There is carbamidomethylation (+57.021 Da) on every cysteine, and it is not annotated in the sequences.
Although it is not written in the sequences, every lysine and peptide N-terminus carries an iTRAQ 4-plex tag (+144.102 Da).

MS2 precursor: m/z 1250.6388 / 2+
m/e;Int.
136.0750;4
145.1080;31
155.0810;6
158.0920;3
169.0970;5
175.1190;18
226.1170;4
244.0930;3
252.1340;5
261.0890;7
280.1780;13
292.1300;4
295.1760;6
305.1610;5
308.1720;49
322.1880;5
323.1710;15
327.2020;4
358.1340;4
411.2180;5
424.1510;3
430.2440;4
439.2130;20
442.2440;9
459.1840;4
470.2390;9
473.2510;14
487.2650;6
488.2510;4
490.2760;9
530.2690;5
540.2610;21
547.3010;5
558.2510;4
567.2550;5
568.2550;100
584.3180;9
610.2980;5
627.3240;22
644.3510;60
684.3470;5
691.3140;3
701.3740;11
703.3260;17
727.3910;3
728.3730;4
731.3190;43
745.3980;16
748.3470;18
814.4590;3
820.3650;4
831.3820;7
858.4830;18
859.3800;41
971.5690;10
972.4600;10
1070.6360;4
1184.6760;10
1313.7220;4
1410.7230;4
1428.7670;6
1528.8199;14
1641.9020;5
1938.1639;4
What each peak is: 175.1190: y1, 322.1880: y2, 490.2760: y4, 547.3010: y5, 644.3510: y6, 745.3980: y7, 858.4830: y8, 971.5690: y9, 1070.6360: y10, 1184.6760: y11, 1313.7220: y12, 1528.8199: y14, 1641.9020: y15, 308.1720: b1, 439.2130: b2, 568.2550: b3, 731.3190: b4, 859.3800: b5, 972.4600: b6, 158.0920: y1-NH3, 305.1610: y2-NH3, 473.2510: y4-NH3, 530.2690: y5-NH3, 627.3240: y6-NH3, 727.3910: y7-H2O, 728.3730: y7-NH3, 1410.7230: y13-NH3, 280.1780: a1, 411.2180: a2, 540.2610: a3, 703.3260: a4, 831.3820: a5, 155.0810: int PG, 169.0970: int PA, 226.1170: int GPA, 244.0930: int NE, 252.1340: int PGP, 261.0890: int ME, 292.1300: int YQ, 323.1710: int PGPA, 327.2020: int NVI, 358.1340: int NEN, 424.1510: int MEY, 459.1840: int TNEN, 470.2390: int PGPAF, 136.0750: imm(Y), 145.1080: tag ion
Possible identities:
1) YMEYQLTNENVILTPGPAFR (prob. 99%)
Modified residues: only the fixed ones; Molecular formula: C111[13C]3H174N27[15N]O33S; Monoisotopic mass: 2499.2590 Da; Error: +1.6 ppm; Share of listed intensity explained: 86%; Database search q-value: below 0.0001; From protein: Cytosolic 5'-nucleotidase 1B (Nt5c1b, Q91YE9); Measured neutral mass: 2499.263 Da; Residues the ladder does not order: T7-N8, P17-A18

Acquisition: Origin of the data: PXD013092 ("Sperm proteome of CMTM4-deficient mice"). The biological material was derived from Mus musculus. Sample conditions: material: sperm; itraq mix: Cmtm4 knockout and wild type. Proteolysis was carried out with trypsin. MS instrument: Q Exactive.